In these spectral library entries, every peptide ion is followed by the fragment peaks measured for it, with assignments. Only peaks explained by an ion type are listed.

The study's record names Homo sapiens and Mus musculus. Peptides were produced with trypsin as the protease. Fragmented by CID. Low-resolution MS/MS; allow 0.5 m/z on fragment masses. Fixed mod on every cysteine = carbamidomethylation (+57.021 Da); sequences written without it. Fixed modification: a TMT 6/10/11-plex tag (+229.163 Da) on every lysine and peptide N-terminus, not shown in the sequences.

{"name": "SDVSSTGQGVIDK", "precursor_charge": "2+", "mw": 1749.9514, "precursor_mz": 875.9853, "moz": [376.14, 432.09, 491.14, 531.27, 618.43, 703.19, 705.48, 760.55, 788.20, 806.20, 867.23, 945.50, 991.60, 1133.49, 1134.31, 1147.44, 1220.46, 1260.64, 1319.47], "ab": [100.0, 91.0, 29.0, 31.4, 48.1, 25.0, 15.4, 39.2, 26.6, 42.3, 58.2, 46.8, 43.5, 43.3, 19.5, 13.8, 66.3, 29.7, 59.1], "label": ["y1", "b2", "y2", "b3", "b4", "y4", "b5", "y5", "b6-H2O", "b6", "parent-H2O++", "y7", "b8", "y9", "y9 isotope", "b10", "y10", "b11", "y11"]}
Confidence: secure

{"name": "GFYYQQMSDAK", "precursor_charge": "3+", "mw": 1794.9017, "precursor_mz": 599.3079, "moz": [376.14, 377.15, 390.58, 434.17, 444.61, 447.16, 448.15, 508.78, 544.25, 562.20, 563.34, 569.18, 574.31, 593.24, 618.03, 631.27, 649.29, 666.40, 675.34, 710.93, 760.20, 761.16, 780.20, 781.18, 888.39, 889.36, 908.24, 1016.35, 1017.40], "ab": [36.2, 7.5, 6.2, 4.5, 12.4, 32.7, 4.3, 35.8, 2.0, 20.7, 5.7, 3.6, 100.0, 29.2, 43.5, 6.2, 49.4, 9.3, 47.6, 63.7, 7.2, 2.6, 8.0, 3.5, 8.1, 4.9, 2.0, 14.0, 8.3], "label": ["y1", "y1 isotope", "y5++", "b2", "b5++", "y2", "y2 isotope", "b6++", "y3-H2O", "y3", "y3 isotope", "a3", "b7++", "parent-H2O+++", "b8++", "y4-H2O", "y4", "b9-H2O++", "b9++", "b10++", "b4", "b4 isotope", "y5", "y5 isotope", "b5", "b5 isotope", "y6", "b6", "b6 isotope"]}
Confidence: secure